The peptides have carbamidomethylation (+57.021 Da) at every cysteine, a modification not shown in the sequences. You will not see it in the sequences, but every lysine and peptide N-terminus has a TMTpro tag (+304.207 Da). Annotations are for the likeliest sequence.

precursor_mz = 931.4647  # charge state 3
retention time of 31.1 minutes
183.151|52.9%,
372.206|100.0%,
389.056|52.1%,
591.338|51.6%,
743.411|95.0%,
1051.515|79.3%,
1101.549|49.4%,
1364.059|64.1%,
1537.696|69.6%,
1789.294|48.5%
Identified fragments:
  743.411 y7
  372.206 y7++
  1101.549 y10
  591.338 b3
  1051.515 b7
Possible sequences:
1. SAQCTAQPLSTGQGPCTPALEASR 60%
2. other 40%

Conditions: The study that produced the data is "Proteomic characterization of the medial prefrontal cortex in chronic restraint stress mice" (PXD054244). Material from Mus musculus was analysed. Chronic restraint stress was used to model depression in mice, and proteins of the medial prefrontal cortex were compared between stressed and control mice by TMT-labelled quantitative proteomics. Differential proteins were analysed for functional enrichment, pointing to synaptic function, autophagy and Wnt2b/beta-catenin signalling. Proteins were subjected to digestion with trypsin. These spectra were measured on Orbitrap Fusion Lumos.